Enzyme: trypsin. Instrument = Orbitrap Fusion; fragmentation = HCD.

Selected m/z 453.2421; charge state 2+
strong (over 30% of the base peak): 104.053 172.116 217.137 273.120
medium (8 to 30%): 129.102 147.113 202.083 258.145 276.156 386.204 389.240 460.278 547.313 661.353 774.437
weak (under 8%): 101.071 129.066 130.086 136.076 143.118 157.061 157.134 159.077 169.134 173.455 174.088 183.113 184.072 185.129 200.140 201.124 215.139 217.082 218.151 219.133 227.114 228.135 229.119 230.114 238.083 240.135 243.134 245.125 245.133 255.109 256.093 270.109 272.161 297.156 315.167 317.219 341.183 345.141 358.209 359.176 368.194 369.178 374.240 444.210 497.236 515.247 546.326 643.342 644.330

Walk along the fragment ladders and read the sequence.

The uncharged mass of the precursor at m/z 453.2421 (2+) is 904.470 Da.

The y series is read from the C-terminus and starts from water plus a proton (19.018):
y1 147.113: +128.095 = K
y2 276.156: +129.043 = E
y3 389.240: +113.084 = L/I
y4 460.278: +71.038 = A
y5 547.313: +87.035 = S
y6 661.353: +114.040 = N
y7 774.437: +113.084 = L/I
MH+ minus the last y ion: 131.04 = M

b series | from N-terminus | start H+ (1.007):
b2 245.133: +244.126 = a mass that would fit F + P, or L/I + M
b3 359.176: +114.043 = N

So the match is MINSAIEK, and its mass works out to 904.469 Da. The masses do not tell L from I, so that choice is not read from the ladders.

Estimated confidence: near certain
Peak assignments:
ion	m/z
immonium M	104.05
y1-H2O	129.10
y1-NH3	130.09
y1	147.11
int AI-CO	157.13
int SA	159.08
int NS-CO	174.09
int NS-H2O	184.07
int AI	185.13
int IN-CO	200.14
int NS	202.08
int IE-CO	215.14
a2	217.14
int IN	228.14
int IE	243.13
b2	245.13
int NSA-H2O	255.11
y2-H2O	258.15
int SAI	272.16
int NSA	273.12
y2	276.16
int INS-H2O	297.16
int INS	315.17
b3	359.18
int INSA	386.20
y3	389.24
y4	460.28
y5	547.31
y6-H2O	643.34
y6-NH3	644.33
y6	661.35
y7	774.44